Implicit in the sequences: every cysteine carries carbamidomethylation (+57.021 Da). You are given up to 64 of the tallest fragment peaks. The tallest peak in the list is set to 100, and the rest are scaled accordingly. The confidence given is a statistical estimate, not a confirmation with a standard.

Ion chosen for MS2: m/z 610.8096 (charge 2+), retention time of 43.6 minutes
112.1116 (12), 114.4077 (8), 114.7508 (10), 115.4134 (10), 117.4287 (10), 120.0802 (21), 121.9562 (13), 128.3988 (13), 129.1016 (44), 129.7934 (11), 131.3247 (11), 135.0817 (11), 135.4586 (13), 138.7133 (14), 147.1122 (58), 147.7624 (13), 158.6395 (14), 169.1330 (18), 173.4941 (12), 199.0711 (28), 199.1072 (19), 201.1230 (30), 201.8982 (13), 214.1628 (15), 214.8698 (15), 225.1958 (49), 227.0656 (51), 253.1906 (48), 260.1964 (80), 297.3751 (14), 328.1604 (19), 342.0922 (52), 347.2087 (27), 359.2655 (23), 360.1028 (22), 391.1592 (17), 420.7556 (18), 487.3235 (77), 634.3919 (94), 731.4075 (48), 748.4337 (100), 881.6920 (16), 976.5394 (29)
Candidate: EDDLNFGAVLK (prob. 99%)
Elemental formula: C54H85N13O19
Cleavages seen: 8 of 10
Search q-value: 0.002
Protein: Two component transcriptional regulator, winged helix family (Fjoh_3460, A5FEA3)
Location: 12-22
Measured neutral mass: 1219.605 Da
Residues the ladder does not order: E1-D2, G7-A8
What each peak is:
112.1116 12 unknown
114.4077 8 unknown
114.7508 10 unknown
115.4134 10 unknown
117.4287 10 unknown
120.0802 21 immonium F
121.9562 13 unknown
128.3988 13 unknown
129.1016 44 y(1)-H2O
129.7934 11 unknown
131.3247 11 unknown
135.0817 11 unknown
135.4586 13 unknown
138.7133 14 unknown
147.1122 58 y(1)
147.7624 13 unknown
158.6395 14 unknown
169.1330 18 unknown
173.4941 12 unknown
199.0711 28 unknown
199.1072 19 unknown
201.1230 30 unknown
201.8982 13 unknown
214.1628 15 unknown
214.8698 15 unknown
225.1958 49 unknown
227.0656 51 b(2)-H2O
253.1906 48 unknown
260.1964 80 y(2)
297.3751 14 unknown
328.1604 19 unknown
342.0922 52 b(3)-H2O
347.2087 27 unknown
359.2655 23 y(3)
360.1028 22 b(3)
391.1592 17 unknown
420.7556 18 unknown
487.3235 77 y(5)
634.3919 94 y(6)
731.4075 48 y(7)-NH3
748.4337 100 y(7)
881.6920 16 unknown
976.5394 29 y(9)

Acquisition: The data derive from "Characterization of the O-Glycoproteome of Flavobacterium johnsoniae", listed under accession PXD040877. The sample was sourced from Flavobacterium johnsoniae UW101. Experimental condition: strain: UW101; extract: SDS-PAGE gel bands, trypsin digest. Proteins were cut into peptides with trypsin. Instrument of acquisition: Orbitrap Fusion Lumos.